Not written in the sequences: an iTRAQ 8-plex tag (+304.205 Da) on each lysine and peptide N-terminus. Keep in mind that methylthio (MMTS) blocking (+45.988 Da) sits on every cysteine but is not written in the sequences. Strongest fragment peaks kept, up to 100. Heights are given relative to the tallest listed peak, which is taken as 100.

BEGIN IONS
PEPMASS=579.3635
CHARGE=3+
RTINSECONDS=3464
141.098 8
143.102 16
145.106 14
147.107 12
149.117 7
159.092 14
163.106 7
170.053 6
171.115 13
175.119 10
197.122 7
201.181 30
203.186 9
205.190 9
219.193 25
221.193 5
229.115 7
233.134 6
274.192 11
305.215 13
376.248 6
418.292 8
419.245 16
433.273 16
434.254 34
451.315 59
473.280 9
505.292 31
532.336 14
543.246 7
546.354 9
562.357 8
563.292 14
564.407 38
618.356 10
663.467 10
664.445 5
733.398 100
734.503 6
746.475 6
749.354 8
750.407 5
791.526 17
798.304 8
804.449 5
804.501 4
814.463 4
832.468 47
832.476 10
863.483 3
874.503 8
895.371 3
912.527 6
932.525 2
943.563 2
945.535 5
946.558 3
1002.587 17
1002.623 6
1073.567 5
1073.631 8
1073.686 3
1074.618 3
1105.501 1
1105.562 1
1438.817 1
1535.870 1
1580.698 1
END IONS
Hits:
  EALDVLGAVLK (confident, 99%)
Mods: only the fixed ones | Precursor error: -1.0 ppm | Share of listed intensity explained: 44% | Protein: Small ribosomal subunit protein mS27 (MRPS27, Q92552)
Peak identities:
ion	m/z
y1 +K	451.315
y2 +L	564.407
y3 +V	663.467
y4 +A	734.503
y5 +G	791.526
b1 +E	434.254
b2 +A	505.292
b4 +LD	733.398
b5 +V	832.476
b7 +LG	1002.587
b8 +A	1073.631
y2-NH3++	274.192
b5-H2O	814.463
whole tag	305.215

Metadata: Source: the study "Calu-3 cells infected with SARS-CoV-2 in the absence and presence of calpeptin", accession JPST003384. The biological material was derived from Homo sapiens. Conditions of this sample: strain: Calu-3; material: cells. Cleaved with trypsin. The mass spectrometer was TripleTOF 5600.